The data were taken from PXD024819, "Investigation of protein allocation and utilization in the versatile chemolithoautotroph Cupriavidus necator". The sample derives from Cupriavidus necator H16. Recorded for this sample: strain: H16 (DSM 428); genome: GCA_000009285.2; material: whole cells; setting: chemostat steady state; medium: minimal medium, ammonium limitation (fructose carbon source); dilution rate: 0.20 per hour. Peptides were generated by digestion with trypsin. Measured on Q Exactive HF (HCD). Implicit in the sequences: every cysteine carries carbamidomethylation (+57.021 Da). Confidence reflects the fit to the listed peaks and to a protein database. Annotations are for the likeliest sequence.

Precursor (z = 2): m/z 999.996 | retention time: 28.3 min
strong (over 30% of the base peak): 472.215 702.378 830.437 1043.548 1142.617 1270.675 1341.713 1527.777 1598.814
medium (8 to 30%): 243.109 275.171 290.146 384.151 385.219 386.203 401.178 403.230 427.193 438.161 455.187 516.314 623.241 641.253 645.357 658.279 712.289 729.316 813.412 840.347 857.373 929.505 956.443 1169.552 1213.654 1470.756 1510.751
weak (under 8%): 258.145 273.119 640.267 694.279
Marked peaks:
- 275.171: y2 +QK
- 403.230: y3 +Q
- 516.314: y4 +I
- 645.357: y5 +E
- 702.378: y6 +G
- 830.437: y7 +Q
- 929.505: y8 +V
- 1043.548: y9 +N
- 1142.617: y10 +V
- 1213.654: y11 +A
- 1270.675: y12 +G
- 1341.713: y13 +A
- 1470.756: y14 +E
- 1527.777: y15 +G
- 1598.814: y16 +A
- 273.119: b3 +ASN
- 401.178: b4 +Q
- 472.215: b5 +A
- 658.279: b7 +GE
- 729.316: b8 +A
- 857.373: b10 +GA
- 956.443: b11 +V
- 1169.552: b13 +NV
- 258.145: y2-NH3
- 385.219: y3-H2O
- 386.203: y3-NH3
- 813.412: y7-NH3
- 1510.751: y15-NH3
- 384.151: b4-NH3
- 455.187: b5-NH3
- 640.267: b7-H2O
- 641.253: b7-NH3
- 712.289: b8-NH3
- 840.347: b10-NH3
- 243.109: int. NQ
Shortlist:
1. ASNQAGEAGAVNVQGEIQQK | almost certain
Molecular formula: C81H135N27O32
Monoisotopic mass: 1997.9766 Da
Share of listed intensity explained: 94%
Bonds covered: 16 of 19
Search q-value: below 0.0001
Protein match: Fructose-1,6-bisphosphatase class 1 2 (fbp2, P19911)
Location: 57-76
Species: Cupriavidus necator